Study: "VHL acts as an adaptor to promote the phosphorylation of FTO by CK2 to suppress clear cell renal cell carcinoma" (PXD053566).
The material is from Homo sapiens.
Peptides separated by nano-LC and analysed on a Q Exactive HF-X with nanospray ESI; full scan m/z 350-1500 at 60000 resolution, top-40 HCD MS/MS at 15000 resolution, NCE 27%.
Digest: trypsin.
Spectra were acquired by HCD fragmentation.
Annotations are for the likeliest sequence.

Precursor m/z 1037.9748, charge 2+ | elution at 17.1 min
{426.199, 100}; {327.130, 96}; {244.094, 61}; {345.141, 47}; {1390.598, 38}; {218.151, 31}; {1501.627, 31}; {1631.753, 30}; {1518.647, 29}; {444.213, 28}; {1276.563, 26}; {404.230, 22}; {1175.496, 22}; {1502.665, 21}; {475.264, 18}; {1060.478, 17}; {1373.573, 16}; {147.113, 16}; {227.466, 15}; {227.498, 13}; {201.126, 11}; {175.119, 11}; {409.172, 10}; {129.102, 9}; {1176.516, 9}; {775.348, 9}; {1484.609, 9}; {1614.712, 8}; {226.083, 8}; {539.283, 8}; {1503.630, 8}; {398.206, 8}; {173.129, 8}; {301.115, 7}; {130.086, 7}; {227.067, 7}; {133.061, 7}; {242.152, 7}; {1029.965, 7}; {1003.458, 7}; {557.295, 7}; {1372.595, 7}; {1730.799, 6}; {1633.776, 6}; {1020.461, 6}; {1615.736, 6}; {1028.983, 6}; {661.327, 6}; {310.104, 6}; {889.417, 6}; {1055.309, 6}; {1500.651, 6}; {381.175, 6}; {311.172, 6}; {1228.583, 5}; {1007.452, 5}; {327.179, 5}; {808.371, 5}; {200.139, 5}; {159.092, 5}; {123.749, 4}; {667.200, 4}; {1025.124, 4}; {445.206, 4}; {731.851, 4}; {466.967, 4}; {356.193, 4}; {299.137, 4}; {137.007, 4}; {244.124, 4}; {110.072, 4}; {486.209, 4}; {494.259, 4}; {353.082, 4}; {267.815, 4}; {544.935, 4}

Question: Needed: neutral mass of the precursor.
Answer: 2073.935 Da [(m/z − 1.00728) × 2].

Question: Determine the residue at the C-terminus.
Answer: Residue: lysine (K).

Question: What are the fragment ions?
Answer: {"147.113": "y1 +K", "218.151": "y2 +A", "404.230": "y3 +W", "475.264": "y4 +A", "661.327": "y5 +E[+57.0215]", "889.417": "y7 +NN", "1003.458": "y8 +N", "1060.478": "y9 +G", "1175.496": "y10 +D", "1276.563": "y11 +T", "1390.598": "y12 +N", "1518.647": "y13 +Q", "1631.753": "y14 +I", "1730.799": "y15 +V", "244.094": "b2 +DQ", "345.141": "b3 +T", "444.213": "b4 +V", "557.295": "b5 +I", "129.102": "y1-H2O", "130.086": "y1-NH3", "200.139": "y2-H2O", "201.126": "y2-NH3", "1372.595": "y12-H2O", "1373.573": "y12-NH3", "1500.651": "y13-H2O", "1501.627": "y13-NH3", "1614.712": "y14-NH3", "226.083": "b2-H2O", "227.067": "b2-NH3", "327.130": "b3-H2O", "426.199": "b4-H2O", "539.283": "b5-H2O", "1028.983": "parent-H2O++", "242.152": "internal-IQ", "301.115": "internal-NE[+57.0215]", "356.193": "internal-IQN", "159.092": "imm. W"}

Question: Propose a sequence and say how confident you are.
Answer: DQTVIQNTDGNNNE[+57.0215]AWAK - very likely

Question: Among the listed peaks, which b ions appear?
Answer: b2, b3, b4 and b5.

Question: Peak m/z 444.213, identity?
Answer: The ion b4 gives the peak at m/z 444.213; it corresponds to the first 4 residues (DQTV), charge 1+.

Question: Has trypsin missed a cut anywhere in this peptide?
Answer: None present.